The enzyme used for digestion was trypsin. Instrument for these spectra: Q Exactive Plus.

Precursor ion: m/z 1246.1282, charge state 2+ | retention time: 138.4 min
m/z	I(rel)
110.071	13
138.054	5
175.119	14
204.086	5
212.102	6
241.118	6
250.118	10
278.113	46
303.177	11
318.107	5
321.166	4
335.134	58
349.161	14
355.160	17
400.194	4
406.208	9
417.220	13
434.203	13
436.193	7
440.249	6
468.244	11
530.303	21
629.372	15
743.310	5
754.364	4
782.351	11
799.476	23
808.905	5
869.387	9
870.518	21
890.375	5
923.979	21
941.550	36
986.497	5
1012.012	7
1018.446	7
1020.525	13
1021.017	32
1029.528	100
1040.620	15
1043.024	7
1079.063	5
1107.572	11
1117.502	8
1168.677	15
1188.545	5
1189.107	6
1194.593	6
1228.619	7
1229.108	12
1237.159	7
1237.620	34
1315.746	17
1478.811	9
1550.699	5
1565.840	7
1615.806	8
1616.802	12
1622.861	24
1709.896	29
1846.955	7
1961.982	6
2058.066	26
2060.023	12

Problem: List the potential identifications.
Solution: NYGVPNHSGSYFQVAAGLVLNQR (99%)

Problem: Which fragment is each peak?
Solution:
mz,ion
175.119,y1
303.177,y2
417.220,y3
530.303,y4
629.372,y5
799.476,y7
870.518,y8
941.550,y9
1040.620,y10
1168.677,y11
1315.746,y12
1478.811,y13
1565.840,y14
1622.861,y15
1709.896,y16
1846.955,y17
923.979,y17²⁺
1029.528,y19²⁺
1079.063,y20²⁺
1107.572,y21²⁺
1189.107,y22²⁺
278.113,b2
335.134,b3
434.203,b4
782.351,b7
869.387,b8
1550.699,b14
400.194,y3-NH3
1020.525,y19-H2O²⁺
1021.017,y19-NH3²⁺
318.107,b3-NH3
250.118,a2
406.208,a4
754.364,a7
1237.620,precursor-NH3²⁺
212.102,internal-PN
349.161,internal-PNH
436.193,internal-PNHS
110.071,imm. H

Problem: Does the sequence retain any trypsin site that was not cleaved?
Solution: Zero missed sites.

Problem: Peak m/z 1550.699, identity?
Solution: It is b14 at m/z 1550.699: the first 14 residues (NYGVPNHSGSYFQV), charge 1+.

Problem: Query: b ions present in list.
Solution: b2, b3, b4, b7, b8 and b14.

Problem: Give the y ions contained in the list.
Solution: y1, y2, y3, y4, y5, y7, y8, y9, y10, y11, y12, y13, y14, y15, y16, y17, y19, y20, y21 and y22.